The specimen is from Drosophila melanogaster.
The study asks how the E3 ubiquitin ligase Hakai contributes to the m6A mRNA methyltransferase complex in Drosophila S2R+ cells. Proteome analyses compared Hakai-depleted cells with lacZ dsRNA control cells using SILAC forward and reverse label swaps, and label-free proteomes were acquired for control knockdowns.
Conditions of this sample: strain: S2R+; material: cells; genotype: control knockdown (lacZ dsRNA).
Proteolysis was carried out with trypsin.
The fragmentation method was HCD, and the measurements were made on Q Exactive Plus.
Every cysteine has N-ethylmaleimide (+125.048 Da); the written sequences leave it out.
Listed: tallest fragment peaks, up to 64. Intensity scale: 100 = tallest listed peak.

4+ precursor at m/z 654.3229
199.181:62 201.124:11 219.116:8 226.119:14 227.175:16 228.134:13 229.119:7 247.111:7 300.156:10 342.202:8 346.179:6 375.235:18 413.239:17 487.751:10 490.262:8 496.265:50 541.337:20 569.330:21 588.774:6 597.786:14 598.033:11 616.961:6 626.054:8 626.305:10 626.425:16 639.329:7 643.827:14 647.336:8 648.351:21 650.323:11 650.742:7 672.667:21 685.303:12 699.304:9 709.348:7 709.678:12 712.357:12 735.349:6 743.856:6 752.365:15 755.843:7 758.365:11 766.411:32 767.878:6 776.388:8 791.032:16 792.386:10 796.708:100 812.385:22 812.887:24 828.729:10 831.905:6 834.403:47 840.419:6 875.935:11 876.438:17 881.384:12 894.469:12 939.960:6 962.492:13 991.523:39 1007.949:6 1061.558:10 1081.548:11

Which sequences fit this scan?
#1 LLDEQHQAQQHSAHPQLYDLSR [almost certain]

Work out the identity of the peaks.
a2: 199.181
internal LS: 201.124
internal PQ: 226.119
b2: 227.175
internal LD: 229.119
b3: 342.202
y3: 375.235
y8-NH3++: 487.751
y4: 490.262
y8++: 496.265
y20++++: 597.786
y20++++ 13C: 598.033
b16+++: 616.961
y21++++: 626.054
y21++++ 13C: 626.305
y11++: 643.827
y17+++: 672.667
y12++: 712.357
b13-NH3++: 735.349
b13++: 743.856
y19+++: 758.365
y6: 766.411
y13-NH3++: 767.878
y13++: 776.388
y20+++: 796.708
b14++: 812.385
b14++ 13C: 812.887
y14-NH3++: 831.905
y21+++: 834.403
y14++: 840.419
y15++: 875.935
y15++ 13C: 876.438
y7: 894.469
y16++: 939.960
y8: 991.523